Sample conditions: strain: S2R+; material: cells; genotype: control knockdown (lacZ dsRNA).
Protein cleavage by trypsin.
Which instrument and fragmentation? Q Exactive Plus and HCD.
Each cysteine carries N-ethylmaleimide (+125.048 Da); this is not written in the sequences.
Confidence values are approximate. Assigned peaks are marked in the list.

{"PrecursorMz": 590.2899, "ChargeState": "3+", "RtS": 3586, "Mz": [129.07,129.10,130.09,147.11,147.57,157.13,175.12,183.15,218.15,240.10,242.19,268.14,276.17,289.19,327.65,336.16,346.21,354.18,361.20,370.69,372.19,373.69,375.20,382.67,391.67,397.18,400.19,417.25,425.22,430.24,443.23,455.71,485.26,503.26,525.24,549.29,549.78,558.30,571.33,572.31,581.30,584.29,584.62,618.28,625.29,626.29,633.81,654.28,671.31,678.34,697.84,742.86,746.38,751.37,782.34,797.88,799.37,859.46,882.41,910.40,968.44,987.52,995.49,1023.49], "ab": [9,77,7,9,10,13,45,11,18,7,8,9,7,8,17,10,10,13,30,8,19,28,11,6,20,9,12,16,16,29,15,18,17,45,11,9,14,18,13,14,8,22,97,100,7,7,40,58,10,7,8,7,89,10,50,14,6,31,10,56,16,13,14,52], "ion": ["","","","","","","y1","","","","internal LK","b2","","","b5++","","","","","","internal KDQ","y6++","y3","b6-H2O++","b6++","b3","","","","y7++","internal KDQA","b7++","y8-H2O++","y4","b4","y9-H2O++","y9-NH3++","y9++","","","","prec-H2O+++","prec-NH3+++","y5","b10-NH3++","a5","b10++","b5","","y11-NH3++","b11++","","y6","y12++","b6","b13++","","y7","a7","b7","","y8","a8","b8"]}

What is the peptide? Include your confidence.
  (pyro)-QREQEQQLKDQAER: almost certain, 99%

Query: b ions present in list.
b2, b3, b4, b5, b6, b7, b8, b10, b11 and b13.

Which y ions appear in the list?
y1, y3, y4, y5, y6, y7, y8, y9 and y12.